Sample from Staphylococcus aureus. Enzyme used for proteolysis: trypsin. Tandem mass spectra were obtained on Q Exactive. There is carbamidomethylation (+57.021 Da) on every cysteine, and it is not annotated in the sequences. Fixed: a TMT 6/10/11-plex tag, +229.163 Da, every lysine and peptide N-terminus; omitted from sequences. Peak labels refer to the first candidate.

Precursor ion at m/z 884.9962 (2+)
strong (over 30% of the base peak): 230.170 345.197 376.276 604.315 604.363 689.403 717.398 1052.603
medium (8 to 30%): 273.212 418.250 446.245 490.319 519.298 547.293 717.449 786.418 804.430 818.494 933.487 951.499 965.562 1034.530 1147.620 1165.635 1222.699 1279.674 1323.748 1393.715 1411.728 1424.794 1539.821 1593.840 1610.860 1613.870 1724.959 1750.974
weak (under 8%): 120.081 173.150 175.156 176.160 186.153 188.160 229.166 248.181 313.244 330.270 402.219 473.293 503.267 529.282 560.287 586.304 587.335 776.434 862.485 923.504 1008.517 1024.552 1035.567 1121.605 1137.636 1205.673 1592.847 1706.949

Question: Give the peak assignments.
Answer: y1 +K = 376.276, y2 +N = 490.319, y3 +N = 604.363, y4 +I = 717.449, y5 +T = 818.494, y6 +F = 965.562, y7 +S = 1052.603, y9 +GI = 1222.699, y10 +T = 1323.748, y11 +T = 1424.794, b1 +D = 345.197, b2 +T = 446.245, b3 +T = 547.293, b4 +G = 604.315, b5 +I = 717.398, b6 +S = 804.430, b7 +F = 951.499, b9 +TI = 1165.635, b10 +N = 1279.674, b11 +N = 1393.715, y2-NH3 = 473.293, y3-NH3 = 587.335, y7-NH3 = 1035.567, y9-NH3 = 1205.673, b3-H2O = 529.282, b4-H2O = 586.304, b6-H2O = 786.418, b7-H2O = 933.487, b8-H2O = 1034.530, b9-H2O = 1147.620, a2 = 418.250, a3 = 519.298, a5 = 689.403, a6 = 776.434, a7 = 923.504, a9 = 1137.636, imm. F = 120.081, cleaved tag = 230.170

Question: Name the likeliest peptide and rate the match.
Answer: {"DTTGISFTINNK": "99%"}

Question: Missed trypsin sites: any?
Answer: The peptide contains none.

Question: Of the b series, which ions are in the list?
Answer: b1, b2, b3, b4, b5, b6, b7, b9, b10 and b11.